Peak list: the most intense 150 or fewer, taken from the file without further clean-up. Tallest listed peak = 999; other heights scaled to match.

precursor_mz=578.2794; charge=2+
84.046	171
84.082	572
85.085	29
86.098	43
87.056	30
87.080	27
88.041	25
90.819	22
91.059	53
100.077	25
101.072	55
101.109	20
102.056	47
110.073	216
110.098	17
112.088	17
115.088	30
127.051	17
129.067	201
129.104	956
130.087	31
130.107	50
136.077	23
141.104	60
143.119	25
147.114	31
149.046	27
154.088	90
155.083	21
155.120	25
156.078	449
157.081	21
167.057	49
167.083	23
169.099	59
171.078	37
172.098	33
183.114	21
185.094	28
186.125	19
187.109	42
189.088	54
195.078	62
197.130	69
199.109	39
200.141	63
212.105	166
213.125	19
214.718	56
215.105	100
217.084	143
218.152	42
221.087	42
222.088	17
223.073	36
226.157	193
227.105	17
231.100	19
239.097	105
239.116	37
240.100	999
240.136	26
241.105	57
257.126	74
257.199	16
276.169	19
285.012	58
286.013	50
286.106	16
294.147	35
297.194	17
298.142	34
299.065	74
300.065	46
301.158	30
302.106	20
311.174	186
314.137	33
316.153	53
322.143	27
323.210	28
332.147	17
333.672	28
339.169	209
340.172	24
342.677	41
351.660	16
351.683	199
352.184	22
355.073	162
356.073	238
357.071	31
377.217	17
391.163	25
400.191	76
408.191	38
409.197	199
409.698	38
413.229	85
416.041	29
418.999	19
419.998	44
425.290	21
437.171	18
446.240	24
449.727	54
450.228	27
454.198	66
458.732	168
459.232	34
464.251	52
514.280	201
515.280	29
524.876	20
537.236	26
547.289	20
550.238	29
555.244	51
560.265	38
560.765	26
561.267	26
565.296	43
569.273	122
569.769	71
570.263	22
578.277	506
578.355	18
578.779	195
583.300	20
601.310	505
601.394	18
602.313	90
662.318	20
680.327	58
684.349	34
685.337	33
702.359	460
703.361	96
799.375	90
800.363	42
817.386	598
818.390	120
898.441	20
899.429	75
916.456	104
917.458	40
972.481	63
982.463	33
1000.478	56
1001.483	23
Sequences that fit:
#1 [Gln->pyro-Glu]-QQVDTSTRTH	0.99
Molecular formula: C46H74N16O19 | Monoisotopic mass: 1154.5316 Da | Explained intensity: 62% | Bond coverage: 8 of 9 | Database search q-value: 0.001 | Protein: Keratin, type II cytoskeletal 1 (KRT1, P04264) | Residues the ladder does not order: Q1-Q2
Labelled peaks:
84.046: a(1)
88.041: Imm-D
101.072: Imm-Q
110.073: Imm-H
112.088: Imm-R-NH3
156.078: y(1)
157.081: y(1) iso1
171.078: TS-H2O internal
187.109: VD-CO internal
189.088: TS internal
212.105: a(2)
215.105: VD internal
217.084: DT internal
223.073: b(2)-NH3
239.116: y(2)-H2O
240.100: b(2)
241.105: b(2) iso1
257.126: y(2)
298.142: VDT-H2O internal
301.158: y(5)^2+
311.174: a(3)
316.153: VDT internal
322.143: b(3)-NH3
339.169: b(3)
340.172: b(3) iso1
342.677: y(6)-H2O^2+
351.683: y(6)^2+
352.184: y(6)^2+ iso1
400.191: y(7)-H2O^2+
409.197: y(7)^2+
409.698: y(7)^2+ iso1
413.229: y(3)
437.171: b(4)-NH3
446.240: TSTR internal
449.727: y(8)-H2O^2+
450.228: y(8)-H2O^2+ iso1
454.198: b(4)
458.732: y(8)^2+
459.232: y(8)^2+ iso1
514.280: y(4)
515.280: y(4) iso1
537.236: b(5)-H2O
555.244: b(5)
569.273: p-H2O^2+
569.769: p-H2O^2+ iso1
570.263: p-H2O^2+ iso2
578.277: p^2+
578.779: p^2+ iso1
583.300: y(5)-H2O
601.310: y(5)
602.313: y(5) iso1
684.349: y(6)-H2O
685.337: y(6)-NH3
702.359: y(6)
703.361: y(6) iso1
799.375: y(7)-H2O
800.363: y(7)-NH3
817.386: y(7)
818.390: y(7) iso1
898.441: y(8)-H2O
899.429: b(8)
916.456: y(8)
917.458: y(8) iso1
972.481: a(9)
982.463: b(9)-H2O
1000.478: b(9)
1001.483: b(9) iso1

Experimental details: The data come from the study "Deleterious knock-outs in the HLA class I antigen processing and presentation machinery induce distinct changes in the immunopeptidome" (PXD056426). Sample species: Homo sapiens. Recorded for this sample: strain: HAP1; material: cultured cells; extract: HLA class I immunopeptides (W6/32 immunoprecipitation). The spectra come from peptides that were not subjected to protease digestion. The measurements used Q Exactive HF as the mass spectrometer and HCD for fragmentation.